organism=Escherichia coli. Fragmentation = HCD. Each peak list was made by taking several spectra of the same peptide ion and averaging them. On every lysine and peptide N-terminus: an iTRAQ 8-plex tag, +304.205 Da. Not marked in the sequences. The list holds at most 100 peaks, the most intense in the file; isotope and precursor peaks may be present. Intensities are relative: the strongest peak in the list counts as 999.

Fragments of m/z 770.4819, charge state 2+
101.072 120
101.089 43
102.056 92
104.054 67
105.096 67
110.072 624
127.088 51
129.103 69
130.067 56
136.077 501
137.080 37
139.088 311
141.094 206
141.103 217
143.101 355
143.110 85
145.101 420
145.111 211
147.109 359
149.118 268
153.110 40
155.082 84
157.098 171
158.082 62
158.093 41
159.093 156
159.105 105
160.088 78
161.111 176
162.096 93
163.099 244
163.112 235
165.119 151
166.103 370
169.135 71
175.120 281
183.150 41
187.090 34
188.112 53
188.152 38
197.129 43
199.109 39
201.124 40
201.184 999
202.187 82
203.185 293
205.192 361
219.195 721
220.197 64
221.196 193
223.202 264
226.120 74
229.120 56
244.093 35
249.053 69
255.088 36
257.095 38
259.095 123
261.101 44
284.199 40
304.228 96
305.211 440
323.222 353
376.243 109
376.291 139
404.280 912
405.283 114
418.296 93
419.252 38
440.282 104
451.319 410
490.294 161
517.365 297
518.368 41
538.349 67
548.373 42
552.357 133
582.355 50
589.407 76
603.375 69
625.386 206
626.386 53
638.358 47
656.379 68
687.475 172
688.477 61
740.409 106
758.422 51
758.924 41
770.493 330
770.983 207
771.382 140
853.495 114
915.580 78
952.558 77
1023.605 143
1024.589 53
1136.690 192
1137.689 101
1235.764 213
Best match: VIAVLDSSK [0.99]
PTMs: only the fixed ones | Elemental formula: C55[13C]14H122N16[15N]2O20 | Stretches of unproven order: none
Annotation:
ion	m/z
cleaved tag	305.21
a1	376.29
b1	404.28
b1+i	405.28
y1	451.32
b2	517.37
b2+i	518.37
y2	538.35
y3	625.39
y3+i	626.39
b4	687.48
b4+i	688.48
y4	740.41
precursor^2	770.49
precursor^2+i	770.98
y5	853.50
b6	915.58
y6	952.56
y7	1023.61
y8	1136.69
y8+i	1137.69